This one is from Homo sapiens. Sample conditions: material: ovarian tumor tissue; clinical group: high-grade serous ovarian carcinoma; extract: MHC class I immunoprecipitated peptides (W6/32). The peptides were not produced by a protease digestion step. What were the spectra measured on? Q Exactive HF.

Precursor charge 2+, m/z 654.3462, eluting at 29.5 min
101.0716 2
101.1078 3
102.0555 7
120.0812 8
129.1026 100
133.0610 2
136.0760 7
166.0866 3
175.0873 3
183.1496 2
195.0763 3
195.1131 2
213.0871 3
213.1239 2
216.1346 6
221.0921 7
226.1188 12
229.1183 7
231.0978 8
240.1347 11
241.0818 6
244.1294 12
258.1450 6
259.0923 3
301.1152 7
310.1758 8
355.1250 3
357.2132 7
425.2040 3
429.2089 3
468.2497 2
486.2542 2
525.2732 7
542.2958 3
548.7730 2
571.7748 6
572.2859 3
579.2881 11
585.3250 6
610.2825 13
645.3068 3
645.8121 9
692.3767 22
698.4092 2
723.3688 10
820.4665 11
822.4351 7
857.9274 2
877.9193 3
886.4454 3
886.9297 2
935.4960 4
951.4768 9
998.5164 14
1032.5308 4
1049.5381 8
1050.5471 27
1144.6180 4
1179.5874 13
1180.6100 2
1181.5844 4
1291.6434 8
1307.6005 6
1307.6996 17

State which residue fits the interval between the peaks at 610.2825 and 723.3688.
Peak-to-peak difference 113.0863; matches leucine or isoleucine (L/I), residue mass 113.0841.

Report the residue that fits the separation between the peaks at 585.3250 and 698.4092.
They sit 113.0842 apart, and that matches leucine or isoleucine (L/I) (residue mass 113.0841).

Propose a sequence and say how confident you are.
KEVEVIGGADKY - high

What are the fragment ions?
101.11 = a1; 102.06 = Imm-E; 136.08 = Imm-Y; 240.13 = b2-18; 258.15 = b2; 301.12 = int. GGAD; 310.18 = y2; 357.21 = b3; 425.20 = y3; 468.25 = b4-18; 486.25 = b4; 585.33 = b5; 610.28 = y6; 698.41 = b6; 723.37 = y7; 822.44 = y8; 951.48 = y9; 998.52 = b10; 1032.53 = y10-18; 1050.55 = y10; 1179.59 = y11

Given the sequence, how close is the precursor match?
Against the calculated m/z of 654.3457, the error is +0.7 ppm.

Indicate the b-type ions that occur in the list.
b2, b3, b4, b5, b6 and b10.

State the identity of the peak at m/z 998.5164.
The signal at m/z 998.5164 corresponds to b10, namely the first 10 residues (KEVEVIGGAD), charge 1+.